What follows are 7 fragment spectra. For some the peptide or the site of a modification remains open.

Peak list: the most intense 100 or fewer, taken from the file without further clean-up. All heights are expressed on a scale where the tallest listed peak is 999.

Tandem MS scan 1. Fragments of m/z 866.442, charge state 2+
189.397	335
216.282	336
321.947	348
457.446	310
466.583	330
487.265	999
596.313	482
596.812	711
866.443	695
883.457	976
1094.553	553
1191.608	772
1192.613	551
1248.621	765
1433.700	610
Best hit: QAVGGAGPPNPAIN(deam)GSAPR (confidence 85%)
PTMs: deamidation on N14; Source protein: SHC-transforming protein 1 (SHC1, P29353); Position in protein: 438-456; Observed mass: 1730.869 Da
Ion assignments:
* 487.265 = y5
* 883.457 = y9
* 1191.608 = y12
* 1248.621 = y13
* 596.812 = y12(2+) M+1
* 866.443 = precursor(2+)
* 1433.700 = y16
* 1094.553 = y11
* 1192.613 = y12 M+1
* 596.313 = y12(2+)

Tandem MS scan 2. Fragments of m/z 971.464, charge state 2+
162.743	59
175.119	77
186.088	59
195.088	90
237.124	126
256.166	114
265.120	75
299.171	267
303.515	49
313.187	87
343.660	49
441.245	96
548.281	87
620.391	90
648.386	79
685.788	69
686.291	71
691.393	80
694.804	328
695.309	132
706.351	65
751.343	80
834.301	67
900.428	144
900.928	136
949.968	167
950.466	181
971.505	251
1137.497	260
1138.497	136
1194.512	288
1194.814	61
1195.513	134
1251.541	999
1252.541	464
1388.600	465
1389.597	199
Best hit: (carb)-VLGQLHGGPSSC(cam)SATGTNR (confidence 85%)
PTMs: carbamylation on the N-terminus and carbamidomethylation on C12; Source protein: Protease 1 (P15636); Position in protein: 410-428; Observed mass: 1940.913 Da
Ion assignments:
* 1251.541 = y13
* 1388.600 = y14
* 1252.541 = y13 M+1
* 694.804 = y14(2+)
* 1194.512 = y12
* 299.171 = LGQ internal
* 1137.497 = y11
* 1389.597 = y14 M+1
* 900.428 = y18(2+)
* 1138.497 = y11 M+1
* 900.928 = y18(2+) M+1
* 1195.513 = y12 M+1
* 695.309 = y14(2+) M+1
* 256.166 = b2
* 441.245 = b4
* 195.088 = HG internal
* 313.187 = b3
* 548.281 = y5
* 751.343 = y15(2+)
* 691.393 = b6
* 175.119 = y1
* 686.291 = y14-17(2+)
* 706.351 = y7
* 186.088 = GQ internal

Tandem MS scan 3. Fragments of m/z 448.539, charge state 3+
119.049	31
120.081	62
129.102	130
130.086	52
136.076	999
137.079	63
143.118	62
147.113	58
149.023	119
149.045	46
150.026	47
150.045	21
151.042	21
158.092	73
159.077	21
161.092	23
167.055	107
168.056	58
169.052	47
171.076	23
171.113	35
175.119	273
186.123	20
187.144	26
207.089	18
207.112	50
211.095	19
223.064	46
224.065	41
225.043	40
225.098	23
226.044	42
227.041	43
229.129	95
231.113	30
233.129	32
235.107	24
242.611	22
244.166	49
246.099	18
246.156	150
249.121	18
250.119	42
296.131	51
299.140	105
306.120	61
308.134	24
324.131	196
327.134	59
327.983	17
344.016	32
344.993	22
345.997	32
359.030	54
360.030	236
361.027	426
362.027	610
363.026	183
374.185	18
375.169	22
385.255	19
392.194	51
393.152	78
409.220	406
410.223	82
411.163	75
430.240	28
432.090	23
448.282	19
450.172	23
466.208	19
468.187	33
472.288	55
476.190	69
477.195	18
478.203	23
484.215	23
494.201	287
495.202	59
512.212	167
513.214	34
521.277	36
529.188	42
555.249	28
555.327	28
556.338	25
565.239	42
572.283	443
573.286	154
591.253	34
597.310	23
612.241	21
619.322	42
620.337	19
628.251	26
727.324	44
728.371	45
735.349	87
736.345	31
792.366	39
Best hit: DAHSTPYYYAR (confidence 99%)
PTMs: none; Source protein: Gamma-tubulin complex component 3 (TUBGCP3, Q96CW5); Position in protein: 125-135; Observed mass: 1342.595 Da
Ion assignments:
* 136.076 = imm(Y)
* 572.283 = y4
* 409.220 = y3
* 494.201 = b5-18
* 175.119 = y1
* 324.131 = b3
* 512.212 = b5
* 573.286 = y4 M+1
* 246.156 = y2
* 299.140 = YY-28 internal
* 229.129 = y2-17
* 735.349 = y5
* 410.223 = y3 M+1
* 393.152 = b4-18
* 411.163 = b4
* 158.092 = y1-17
* 137.079 = imm(Y) M+1
* 306.120 = b3-18
* 327.134 = YY internal
* 495.202 = b5-18 M+1
* 392.194 = y3-17
* 207.112 = YA-28 internal
* 591.253 = b6-18
* 513.214 = b5 M+1
* 235.107 = YA internal
* 225.098 = HS internal
* 484.215 = a5
* 159.077 = a2
* 207.089 = HS-18 internal

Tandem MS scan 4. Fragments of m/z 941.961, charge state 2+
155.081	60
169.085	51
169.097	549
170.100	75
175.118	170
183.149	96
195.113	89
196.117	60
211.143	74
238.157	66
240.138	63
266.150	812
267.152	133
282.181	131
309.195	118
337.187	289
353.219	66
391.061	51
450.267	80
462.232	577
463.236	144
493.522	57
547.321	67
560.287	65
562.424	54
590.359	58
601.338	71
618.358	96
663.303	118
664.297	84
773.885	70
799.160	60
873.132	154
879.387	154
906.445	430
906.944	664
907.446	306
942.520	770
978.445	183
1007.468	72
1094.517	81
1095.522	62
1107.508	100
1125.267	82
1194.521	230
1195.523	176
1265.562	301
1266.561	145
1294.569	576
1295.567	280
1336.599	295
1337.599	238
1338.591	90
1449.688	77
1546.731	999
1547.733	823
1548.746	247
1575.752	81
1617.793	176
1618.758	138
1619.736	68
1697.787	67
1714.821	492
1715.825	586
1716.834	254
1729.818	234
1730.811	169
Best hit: APPAPLAASEVTNSN(deam)SAER (confidence 75%); alternatively APPAPLAASEVTN(deam)SNSAER (confidence 20%)
Source protein: Inner nuclear membrane protein Man1 (LEMD3, Q9Y2U8); Position in protein: 172-190; Observed mass: 1881.907 Da
Ion assignments (best match):
* 1546.731 = y15
* 1547.733 = y15 M+1
* 266.150 = b3
* 906.944 = y18(2+) M+1
* 1715.825 = y17 M+1
* 462.232 = y4
* 169.097 = b2
* 1714.821 = y17
* 906.445 = y18(2+)
* 907.446 = y18(2+) M+2
* 1265.562 = y12
* 1336.599 = y13
* 337.187 = b4
* 1716.834 = y17 M+2
* 1548.746 = y15 M+2
* 1337.599 = y13 M+1
* 1194.521 = y11
* 978.445 = y9
* 1195.523 = y11 M+1
* 1617.793 = y16
* 175.118 = y1
* 879.387 = y8
* 1266.561 = y12 M+1
* 463.236 = y4 M+1
* 267.152 = b3 M+1
* 282.181 = APL internal
* 1107.508 = y10
* 618.358 = b7
* 183.149 = PL-28 internal
* 1338.591 = y13 M+2
* 195.113 = PP internal
* 664.297 = y6
* 1449.688 = y14
* 170.100 = b2 M+1
* 211.143 = PL internal
* 773.885 = y15(2+)
* 1697.787 = y17-17
* 547.321 = b6
* 353.219 = APLA internal
* 238.157 = a3

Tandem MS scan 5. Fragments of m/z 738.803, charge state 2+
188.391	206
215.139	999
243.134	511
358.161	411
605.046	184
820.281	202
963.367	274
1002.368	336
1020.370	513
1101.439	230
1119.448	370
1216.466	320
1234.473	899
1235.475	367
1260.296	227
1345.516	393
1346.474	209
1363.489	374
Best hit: IEDVGSDEEDDS(-h2o)GK (confidence 10%); alternatively IEDVGS(-h2o)DEEDDSGK (confidence 10%); alternatively IEDVGSDEED(-h2o)DSGK (confidence 5%); alternatively IEDVGSDEEDD(-h2o)SGK (confidence 5%)
Observed mass: 1475.591 Da
Ion assignments (best match):
* 215.139 = a2
* 1234.473 = y12
* 1020.370 = y10
* 243.134 = b2
* 358.161 = b3
* 1345.516 = y13-18
* 1119.448 = y11
* 1235.475 = y12 M+1
* 1002.368 = y10-18
* 1216.466 = y12-18
* 963.367 = y9
* 1101.439 = y11-18
* 1346.474 = y13-17

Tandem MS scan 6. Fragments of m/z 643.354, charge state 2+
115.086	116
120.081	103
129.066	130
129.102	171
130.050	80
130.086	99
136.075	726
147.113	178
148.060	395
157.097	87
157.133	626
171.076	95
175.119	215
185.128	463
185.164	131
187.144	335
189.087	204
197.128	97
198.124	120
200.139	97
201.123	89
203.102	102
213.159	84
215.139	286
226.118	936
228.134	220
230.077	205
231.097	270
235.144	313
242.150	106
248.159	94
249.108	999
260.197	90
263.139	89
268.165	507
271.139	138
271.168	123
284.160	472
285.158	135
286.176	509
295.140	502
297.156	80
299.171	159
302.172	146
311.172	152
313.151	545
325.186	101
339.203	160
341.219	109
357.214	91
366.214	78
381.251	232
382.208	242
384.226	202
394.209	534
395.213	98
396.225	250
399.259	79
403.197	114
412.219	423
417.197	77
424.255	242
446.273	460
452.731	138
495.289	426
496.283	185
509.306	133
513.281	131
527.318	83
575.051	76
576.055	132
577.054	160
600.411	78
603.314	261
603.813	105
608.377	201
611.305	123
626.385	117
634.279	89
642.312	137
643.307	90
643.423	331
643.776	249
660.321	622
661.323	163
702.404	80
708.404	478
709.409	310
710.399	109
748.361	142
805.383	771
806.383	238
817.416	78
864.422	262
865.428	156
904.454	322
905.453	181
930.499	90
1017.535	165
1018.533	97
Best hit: AITIAGVPQSVTE (confidence 99%)
PTMs: none; Source protein: Poly(rC)-binding protein 1 (PCBP1, Q15365); Position in protein: 145-157; Observed mass: 1284.693 Da; Cleavage: one end was not made by the enzyme
Ion assignments:
* 249.108 = y2
* 157.133 = a2
* 660.321 = y6
* 313.151 = PQS internal
* 286.176 = b3
* 268.165 = b3-18
* 295.140 = PQS-18 internal
* 185.128 = b2
* 412.219 = VPQS internal
* 148.060 = y1
* 231.097 = y2-18
* 382.208 = GVPQ internal
* 381.251 = b4-18
* 228.134 = AGV internal
* 608.377 = b7-18
* 661.323 = y6 M+1
* 509.306 = b6-18
* 626.385 = b7
* 341.219 = IAGV internal
* 242.150 = IAG internal
* 325.186 = VPQ internal
* 527.318 = b6
* 130.050 = y1-18
* 399.259 = b4
* 417.197 = y4-18

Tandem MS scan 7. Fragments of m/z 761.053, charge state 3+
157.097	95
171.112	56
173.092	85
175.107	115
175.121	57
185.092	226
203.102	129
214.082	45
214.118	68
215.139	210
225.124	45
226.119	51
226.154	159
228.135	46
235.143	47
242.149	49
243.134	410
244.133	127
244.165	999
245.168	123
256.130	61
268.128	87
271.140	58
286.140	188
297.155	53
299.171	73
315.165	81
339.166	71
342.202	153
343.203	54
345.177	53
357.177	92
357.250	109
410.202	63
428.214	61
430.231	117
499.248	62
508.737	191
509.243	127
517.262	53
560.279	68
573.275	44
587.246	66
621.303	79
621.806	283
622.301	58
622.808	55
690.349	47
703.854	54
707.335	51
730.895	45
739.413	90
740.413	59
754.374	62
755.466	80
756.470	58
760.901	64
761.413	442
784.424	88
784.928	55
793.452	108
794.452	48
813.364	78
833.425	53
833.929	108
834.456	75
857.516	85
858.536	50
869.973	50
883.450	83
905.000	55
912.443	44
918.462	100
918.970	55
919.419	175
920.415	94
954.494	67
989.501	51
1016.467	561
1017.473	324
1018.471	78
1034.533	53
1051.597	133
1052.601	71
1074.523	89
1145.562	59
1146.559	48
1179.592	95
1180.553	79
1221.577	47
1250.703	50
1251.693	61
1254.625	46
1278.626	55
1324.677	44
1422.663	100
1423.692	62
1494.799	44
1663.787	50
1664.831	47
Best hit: TTTAAAVASTGPSSRS(ph)PSTLLPK (confidence 70%); alternatively TTTAAAVASTGPSS(ph)RSPSTLLPK (confidence 15%); alternatively TTTAAAVASTGPS(ph)SRSPSTLLPK (confidence 10%)
Source protein: Microtubule-associated protein 4 (MAP4, P27816); Position in protein: 810-832; Observed mass: 2280.137 Da
Ion assignments (best match):
* 244.165 = y2
* 185.092 = b2-18
* 286.140 = b3-18
* 226.154 = y2-18
* 203.102 = b2
* 245.168 = y2 M+1
* 175.107 = a2
* 357.250 = y3
* 918.462 = y18(2+)
* 357.177 = b4-18
* 784.424 = y16-98(2+)
* 315.165 = TAAA internal
* 755.466 = y7
* 214.118 = AAA internal
* 754.374 = y14(2+)
* 499.248 = b6-18
* 428.214 = b5-18
* 1251.693 = y12-98
* 256.130 = TGP internal
* 756.470 = y7 M+1
* 905.000 = y19-98(2+)
* 918.970 = y18(2+) M+1
* 784.928 = y16-98(2+) M+1
* 703.854 = y13(2+)
* 345.177 = TTAA internal
* 517.262 = b6
* 989.501 = y20(2+)
* 242.149 = AAV internal

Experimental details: Taxon: Homo sapiens. Experimental condition: strain: OSU-CLL; material: cells; treatment: alkyne-tagged analog 19; time: 2 h; extract: click-chemistry biotin azide streptavidin pull-down, tryptic digest. Cleavage enzyme: trypsin. The measurements used Orbitrap Fusion Lumos as the mass spectrometer and HCD for fragmentation.